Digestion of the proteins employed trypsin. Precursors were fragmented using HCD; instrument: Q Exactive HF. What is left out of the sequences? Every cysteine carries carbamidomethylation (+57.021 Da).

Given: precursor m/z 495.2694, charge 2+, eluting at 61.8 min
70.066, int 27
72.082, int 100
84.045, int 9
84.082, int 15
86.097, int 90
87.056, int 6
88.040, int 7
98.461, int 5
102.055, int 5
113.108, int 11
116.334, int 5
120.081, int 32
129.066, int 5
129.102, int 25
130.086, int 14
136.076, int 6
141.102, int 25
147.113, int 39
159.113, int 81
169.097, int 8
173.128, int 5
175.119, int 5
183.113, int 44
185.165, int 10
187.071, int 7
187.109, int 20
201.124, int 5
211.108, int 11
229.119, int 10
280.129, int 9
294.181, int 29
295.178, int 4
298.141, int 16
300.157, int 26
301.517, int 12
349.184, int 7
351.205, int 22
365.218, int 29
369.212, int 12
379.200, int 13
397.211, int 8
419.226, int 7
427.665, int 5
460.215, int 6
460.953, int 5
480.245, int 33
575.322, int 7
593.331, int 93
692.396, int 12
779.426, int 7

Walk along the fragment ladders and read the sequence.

The neutral mass is 988.524 Da for the 2+ precursor at m/z 495.2694.

y-ion series, C-terminus onward, starting at 19.018 (water plus a proton):
y1 147.113: +128.095 = K
y2 294.181: +147.068 = F
y3 365.218: +71.037 = A
y4 480.245: +115.027 = D
y5 593.331: +113.086 = L/I
y6 692.396: +99.065 = V
y7 779.426: +87.030 = S
From the last y ion to the intact peptide (MH+): 210.11 = residues left unassigned

b series, N-terminal residue first, counted from a proton (1.007):
b? 211.108: +210.101 = residues left unassigned
b? 298.141: +87.033 = S
b? 397.211: +99.070 = V

Sequence with mass gaps: <210.101>SVLDAFK. Read L as L or I.

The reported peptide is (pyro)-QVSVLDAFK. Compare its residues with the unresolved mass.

210.101: (pyro)-QV, 210.100 by calculation
Peptide mass: 988.523 Da (calculated).

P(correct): 0.99
Peak identities:
147.113 → y1
294.181 → y2
365.218 → y3
480.245 → y4
593.331 → y5
692.396 → y6
779.426 → y7
211.108 → b2
298.141 → b3
397.211 → b4
129.102 → y1-H2O
130.086 → y1-NH3
575.322 → y5-H2O
280.129 → b3-H2O
379.200 → b4-H2O
84.045 → a1
183.113 → a2
369.212 → a4
159.113 → int. VS-CO
169.097 → int. VS-H2O
187.071 → int. DA
187.109 → int. VS
201.124 → int. LD-CO
229.119 → int. LD
300.157 → int. LDA
72.082 → Imm-V
84.082 → Imm-K-NH3
86.097 → Imm-L/I
88.040 → Imm-D
120.081 → Imm-F